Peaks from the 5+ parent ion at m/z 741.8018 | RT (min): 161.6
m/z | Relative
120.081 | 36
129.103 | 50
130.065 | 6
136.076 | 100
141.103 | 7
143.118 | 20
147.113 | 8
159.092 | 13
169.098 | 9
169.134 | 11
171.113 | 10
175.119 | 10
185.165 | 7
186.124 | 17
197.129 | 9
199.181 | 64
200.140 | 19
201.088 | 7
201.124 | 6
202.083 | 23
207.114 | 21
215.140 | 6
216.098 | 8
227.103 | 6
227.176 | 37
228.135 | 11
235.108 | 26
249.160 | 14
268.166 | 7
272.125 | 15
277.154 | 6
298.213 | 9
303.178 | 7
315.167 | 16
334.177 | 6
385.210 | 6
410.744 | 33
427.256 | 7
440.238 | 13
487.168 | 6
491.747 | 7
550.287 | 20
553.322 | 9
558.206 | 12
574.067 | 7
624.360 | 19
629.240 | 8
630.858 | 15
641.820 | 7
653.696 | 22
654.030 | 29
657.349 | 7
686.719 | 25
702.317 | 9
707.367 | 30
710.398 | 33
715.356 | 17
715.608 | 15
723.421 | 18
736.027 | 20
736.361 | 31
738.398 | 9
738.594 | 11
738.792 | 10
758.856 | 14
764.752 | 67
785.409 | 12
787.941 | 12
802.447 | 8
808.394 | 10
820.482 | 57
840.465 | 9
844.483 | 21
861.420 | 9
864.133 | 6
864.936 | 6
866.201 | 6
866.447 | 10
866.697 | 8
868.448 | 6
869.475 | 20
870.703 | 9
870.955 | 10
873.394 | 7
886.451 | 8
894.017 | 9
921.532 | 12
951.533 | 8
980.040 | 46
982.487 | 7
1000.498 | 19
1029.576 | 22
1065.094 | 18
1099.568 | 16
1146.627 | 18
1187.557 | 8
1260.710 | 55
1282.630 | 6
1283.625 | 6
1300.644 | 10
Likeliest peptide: IIAETEQTNVSNIYAVGDVLEGKPELTPVAIHAGR
ID confidence: very strong, 99%
Modifications: none
Precursor error: +8.2 ppm
Backbone bonds with an ion: 26 of 34
Measured neutral mass: 3703.973 Da
Fragment matches: 136.076 [immonium Y], 143.118 [int. AV-CO], 169.134 [int. PV-CO], 171.113 [int. AV], 175.119 [y1], 186.124 [int. GK], 197.129 [int. PV], 199.181 [a2], 200.140 [int. NI-CO], 201.088 [int. AE], 202.083 [int. SN], 207.114 [int. YA-CO], 215.140 [int. LT], 216.098 [int. TN], 227.103 [int. PE], 227.176 [b2], 228.135 [int. NI], 235.108 [int. YA], 249.160 [int. IY-CO], 268.166 [int. PVA], 272.125 [int. VGD], 277.154 [int. IY], 298.213 [b3], 303.178 [y3], 315.167 [int. TNV], 334.177 [int. YAV], 385.210 [int. GDVL], 410.744 [y8++], 427.256 [b4], 440.238 [y4], 553.322 [y5], 624.360 [y6], 630.858 [y12++], 653.696 [y19+++], 654.030 [y19+++ iso1], 657.349 [b6], 686.719 [y20+++], 710.398 [y21+++], 738.398 [parent-NH3^5], 738.594 [parent-NH3^5 iso1], 738.792 [parent-NH3^5 iso2], 764.752 [y22+++], 785.409 [b7], 787.941 [y15++], 802.447 [y23+++], 820.482 [y8], 840.465 [y24+++], 844.483 [y16++], 868.448 [b8-H2O], 869.475 [y25+++], 886.451 [b8], 894.017 [y17++], 921.532 [y9], 951.533 [y18++], 980.040 [y19++], 982.487 [b9-H2O], 1000.498 [b9], 1029.576 [y20++], 1065.094 [y21++], 1099.568 [b10], 1146.627 [y22++], 1260.710 [y12], 1282.630 [b12-H2O], 1283.625 [b12-NH3], 1300.644 [b12]

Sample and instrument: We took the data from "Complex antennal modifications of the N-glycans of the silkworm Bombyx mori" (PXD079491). Species: Bombyx mori. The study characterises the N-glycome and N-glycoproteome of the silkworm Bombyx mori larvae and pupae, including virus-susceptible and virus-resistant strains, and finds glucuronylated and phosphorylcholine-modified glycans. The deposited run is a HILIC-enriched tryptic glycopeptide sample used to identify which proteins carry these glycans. enzyme=trypsin. Spectra were recorded on Q Exactive HF using HCD fragmentation.